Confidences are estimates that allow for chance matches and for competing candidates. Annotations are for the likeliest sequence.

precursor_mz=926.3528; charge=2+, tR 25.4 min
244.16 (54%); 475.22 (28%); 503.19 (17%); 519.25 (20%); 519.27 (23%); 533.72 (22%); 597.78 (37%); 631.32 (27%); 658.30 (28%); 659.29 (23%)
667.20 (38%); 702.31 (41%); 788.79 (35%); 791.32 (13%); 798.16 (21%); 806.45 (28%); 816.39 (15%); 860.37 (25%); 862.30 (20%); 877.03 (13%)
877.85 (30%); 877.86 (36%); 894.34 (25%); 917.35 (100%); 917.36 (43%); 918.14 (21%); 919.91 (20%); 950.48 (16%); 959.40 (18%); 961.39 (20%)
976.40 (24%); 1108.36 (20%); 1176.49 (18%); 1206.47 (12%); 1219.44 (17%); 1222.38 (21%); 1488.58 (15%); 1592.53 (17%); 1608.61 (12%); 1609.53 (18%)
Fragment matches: 244.16 y2; 519.25 b4; 860.37 y7; 917.35 precursor-H2O++; 1222.38 b9
Proposed sequence: EFLEDY(+79.97)DDDRDDPK (prob. 0.90)
Modified residues: phosphorylation on Y6
Molecular formula: C75H107N18O35P
Theoretical neutral mass: 1850.6884 Da
Explained intensity: 21%
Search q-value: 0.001
From protein: RNA-binding protein 25 (RBM25, P49756)
Protein positions: 498-511
Organism: Homo sapiens

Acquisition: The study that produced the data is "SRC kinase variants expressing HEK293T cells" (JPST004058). The biological source of the sample is Homo sapiens. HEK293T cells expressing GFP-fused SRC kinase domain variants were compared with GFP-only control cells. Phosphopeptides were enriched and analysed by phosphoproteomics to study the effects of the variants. The sample: strain: HEK293T; material: cell lysate; extract: TiO2 phosphopeptide enrichment. Proteolytic enzyme: trypsin.